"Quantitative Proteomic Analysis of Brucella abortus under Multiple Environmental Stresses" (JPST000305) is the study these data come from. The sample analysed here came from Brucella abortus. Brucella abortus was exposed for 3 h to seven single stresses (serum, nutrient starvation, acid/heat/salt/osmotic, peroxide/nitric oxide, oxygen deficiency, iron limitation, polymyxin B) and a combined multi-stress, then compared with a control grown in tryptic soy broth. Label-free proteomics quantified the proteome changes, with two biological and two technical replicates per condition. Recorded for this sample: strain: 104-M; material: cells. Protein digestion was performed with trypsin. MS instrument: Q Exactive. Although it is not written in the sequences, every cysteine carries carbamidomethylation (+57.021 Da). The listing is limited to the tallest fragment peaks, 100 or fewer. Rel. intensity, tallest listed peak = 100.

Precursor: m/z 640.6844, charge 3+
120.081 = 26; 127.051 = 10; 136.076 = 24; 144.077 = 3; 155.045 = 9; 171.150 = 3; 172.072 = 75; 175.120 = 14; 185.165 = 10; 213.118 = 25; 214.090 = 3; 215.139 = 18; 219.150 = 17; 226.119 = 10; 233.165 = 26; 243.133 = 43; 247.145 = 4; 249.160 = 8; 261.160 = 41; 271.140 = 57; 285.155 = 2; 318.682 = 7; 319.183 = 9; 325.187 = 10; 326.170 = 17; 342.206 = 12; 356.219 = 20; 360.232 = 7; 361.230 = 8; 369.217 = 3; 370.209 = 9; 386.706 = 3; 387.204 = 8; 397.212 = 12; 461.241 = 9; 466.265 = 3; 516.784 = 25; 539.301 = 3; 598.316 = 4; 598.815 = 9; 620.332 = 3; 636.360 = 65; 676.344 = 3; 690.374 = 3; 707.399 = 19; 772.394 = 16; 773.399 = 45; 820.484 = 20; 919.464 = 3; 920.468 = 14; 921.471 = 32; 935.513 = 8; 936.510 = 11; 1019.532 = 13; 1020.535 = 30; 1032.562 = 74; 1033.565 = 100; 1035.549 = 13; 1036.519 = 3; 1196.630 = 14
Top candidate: GNVVLELYPDLAPGHVAR (0.99)
Modified residues: none | Share of listed intensity explained: 46% | Cleavages seen: 11 of 17
Fragment annotation: 136.076 immonium Y | 144.077 a2 | 155.045 b2-NH3 | 172.072 b2 | 175.120 y1 | 226.119 internal-APG | 271.140 b3 | 318.682 y6++ | 326.170 internal-PDL | 342.206 internal-VLE | 356.219 internal-LEL | 370.209 b4 | 397.212 internal-PDLA | 466.265 b5-NH3 | 516.784 y10++ | 539.301 y5 | 598.316 y11++ | 636.360 y6 | 690.374 y7-NH3 | 707.399 y7 | 820.484 y8 | 935.513 y9 | 1032.562 y10 | 1196.630 b11-NH3